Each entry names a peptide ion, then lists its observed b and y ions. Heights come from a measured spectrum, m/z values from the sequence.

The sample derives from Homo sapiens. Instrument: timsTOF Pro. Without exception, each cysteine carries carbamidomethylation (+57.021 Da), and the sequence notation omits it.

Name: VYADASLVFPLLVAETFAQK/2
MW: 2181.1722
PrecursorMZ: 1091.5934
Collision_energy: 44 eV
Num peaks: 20
263.139 100 b2
334.176 86 b3
449.203 69 b4
493.277 42 y4
520.240 95 b5
594.325 46 y5
607.272 82 b6
720.356 96 b7
723.367 92 y6
794.404 50 y7
819.425 35 b8
893.473 29 y8
966.493 96 b9
1006.557 74 y9
1176.630 42 b11
1216.694 31 y11
1289.714 24 b12
1363.762 23 y12
1462.830 26 y13
1575.915 31 y14

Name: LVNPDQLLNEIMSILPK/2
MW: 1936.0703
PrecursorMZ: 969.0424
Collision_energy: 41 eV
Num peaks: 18
244.166 27 y2
327.203 32 b3
357.250 100 y3
470.334 38 y4
539.282 19 b5
557.366 53 y5
667.341 35 b6
688.406 44 y6
780.425 41 b7
801.490 32 y7
893.509 43 b8
930.533 44 y8
1044.576 23 y9
1157.660 36 y10
1249.679 19 b11
1270.744 43 y11
1398.802 22 y12
1467.751 11 b13

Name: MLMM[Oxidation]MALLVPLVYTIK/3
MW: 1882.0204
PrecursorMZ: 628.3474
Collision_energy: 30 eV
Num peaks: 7
417.260 100 y7^2
725.285 24 b6
833.513 57 y7
838.369 35 b7
932.582 46 y8
1045.666 24 y9
1623.838 49 b14

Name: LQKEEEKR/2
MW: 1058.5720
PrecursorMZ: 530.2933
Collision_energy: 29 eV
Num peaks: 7
370.245 48 b3
499.287 100 b4
561.299 74 y4
690.342 42 y5
757.373 60 b6
885.468 61 b7
946.495 74 y7

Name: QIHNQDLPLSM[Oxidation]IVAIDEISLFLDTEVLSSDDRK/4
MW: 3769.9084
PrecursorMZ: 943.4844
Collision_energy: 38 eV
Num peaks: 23
473.741 48 b8^2
533.268 46 y4
573.799 44 b10^2
621.310 42 b5
647.316 100 b11^2
703.858 57 b12^2
707.332 50 y6
736.337 57 b6
753.393 85 b13^2
762.881 61 y13^2
788.911 59 b14^2
820.416 8 y7
849.421 74 b7
919.481 22 y16^2
919.484 98 y8
1041.516 32 y18^2
1059.558 41 b9
1098.057 40 y19^2
1133.576 68 y20^2
1146.590 39 b10
1183.110 23 y21^2
1264.602 16 y11
1377.686 45 y12

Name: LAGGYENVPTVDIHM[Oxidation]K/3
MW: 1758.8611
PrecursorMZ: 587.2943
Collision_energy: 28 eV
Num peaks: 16
431.207 27 y3
462.235 20 b5
478.747 46 y8^2
544.291 32 y4
591.277 35 b6
659.318 20 y5
705.320 63 b7
758.387 51 y6
788.377 100 y14^2
804.389 50 b8
823.896 29 y15^2
859.434 18 y7
956.487 63 y8
1055.555 38 y9
1169.598 35 y10
1216.584 5 b12

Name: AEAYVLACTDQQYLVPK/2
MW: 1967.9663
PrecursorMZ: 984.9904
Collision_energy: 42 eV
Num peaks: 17
244.166 31 y2
272.124 100 b3
343.234 53 y3
435.187 46 b4
534.256 33 b5
619.381 92 y5
647.340 38 b6
718.377 46 b7
878.408 59 b8
979.455 30 b9
1091.573 28 y9
1094.482 43 b10
1222.541 29 b11
1251.604 29 y10
1322.641 20 y11
1435.725 5 y12
1513.663 15 b13

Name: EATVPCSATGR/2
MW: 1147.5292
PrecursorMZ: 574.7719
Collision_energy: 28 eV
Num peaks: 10
302.135 40 b3
333.188 20 y3
401.203 16 b4
491.257 34 y5
498.256 13 b5
651.288 21 y6
748.341 100 y7
847.409 19 y8
917.403 12 b9
948.457 20 y9

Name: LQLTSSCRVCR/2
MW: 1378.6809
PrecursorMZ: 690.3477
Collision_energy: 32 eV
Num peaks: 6
242.150 35 b2
355.234 100 b3
456.282 42 b4
750.350 46 y5
924.414 90 y7
1025.462 28 y8

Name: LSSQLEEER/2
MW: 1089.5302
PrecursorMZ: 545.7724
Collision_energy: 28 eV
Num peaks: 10
416.214 44 b4
433.204 61 y3
529.298 12 b5
562.247 64 y4
658.341 24 b6
675.331 100 y5
787.383 22 b7
803.389 31 y6
890.421 48 y7
977.453 32 y8

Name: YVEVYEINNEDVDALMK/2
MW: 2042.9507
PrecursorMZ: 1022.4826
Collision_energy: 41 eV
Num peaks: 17
263.139 49 b2
278.153 44 y2
391.237 38 y3
392.182 100 b3
491.250 38 b4
577.301 47 y5
654.313 27 b5
676.370 17 y6
783.356 25 b6
791.397 13 y7
896.440 66 b7
920.439 26 y8
1010.483 52 b8
1034.482 5 y9
1148.525 14 y10
1261.609 25 y11
1390.652 10 y12